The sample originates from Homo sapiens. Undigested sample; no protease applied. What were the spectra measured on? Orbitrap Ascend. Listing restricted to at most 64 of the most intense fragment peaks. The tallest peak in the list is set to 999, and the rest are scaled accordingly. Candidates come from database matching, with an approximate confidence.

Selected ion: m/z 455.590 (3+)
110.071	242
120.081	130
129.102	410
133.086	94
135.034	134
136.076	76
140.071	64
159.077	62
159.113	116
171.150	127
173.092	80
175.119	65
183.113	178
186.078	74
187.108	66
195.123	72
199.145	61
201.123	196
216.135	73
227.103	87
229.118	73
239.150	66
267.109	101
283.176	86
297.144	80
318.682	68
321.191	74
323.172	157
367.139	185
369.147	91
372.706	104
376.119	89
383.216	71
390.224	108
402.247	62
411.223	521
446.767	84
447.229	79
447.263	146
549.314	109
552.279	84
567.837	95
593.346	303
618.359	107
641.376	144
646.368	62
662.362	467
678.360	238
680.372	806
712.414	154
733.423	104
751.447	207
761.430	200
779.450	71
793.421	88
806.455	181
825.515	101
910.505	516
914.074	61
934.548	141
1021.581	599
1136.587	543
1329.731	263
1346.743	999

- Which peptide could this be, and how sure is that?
  ETISKKEFQVR [confident, 99%]

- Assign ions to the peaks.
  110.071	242 ?
120.081	130 imm(F)
129.102	410 ?
133.086	94 ?
135.034	134 ?
136.076	76 ?
140.071	64 ?
159.077	62 ?
159.113	116 ?
171.150	127 ?
173.092	80 ?
175.119	65 y(1)
183.113	178 ?
186.078	74 ?
187.108	66 ?
195.123	72 ?
199.145	61 ?
201.123	196 ?
216.135	73 ?
227.103	87 ?
229.118	73 ?
239.150	66 ?
267.109	101 ?
283.176	86 ?
297.144	80 ?
318.682	68 ?
321.191	74 ?
323.172	157 ?
367.139	185 ?
369.147	91 ?
372.706	104 ?
376.119	89 ?
383.216	71 ?
390.224	108 ?
402.247	62 y(3)
411.223	521 ?
446.767	84 ?
447.229	79 ?
447.263	146 ?
549.314	109 y(4)
552.279	84 ?
567.837	95 y(9)++
593.346	303 ?
618.359	107 y(10)++
641.376	144 ?
646.368	62 ?
662.362	467 ?
678.360	238 y(5)
680.372	806 ?
712.414	154 ?
733.423	104 ?
751.447	207 ?
761.430	200 ?
779.450	71 ?
793.421	88 ?
806.455	181 y(6)
825.515	101 ?
910.505	516 ?
914.074	61 ?
934.548	141 y(7)
1021.581	599 y(8)
1136.587	543 ?
1329.731	263 ?
1346.743	999 ?

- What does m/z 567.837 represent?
  The ion y(9)++ accounts for m/z 567.837: the last 9 residues (ISKKEFQVR), charge 2+.

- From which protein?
  Rab11 family-interacting protein 1 (RAB11FIP1, Q6WKZ4), residues 1239 to 1249.

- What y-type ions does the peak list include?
  y1, y3, y4, y5, y6, y7, y8, y9 and y10.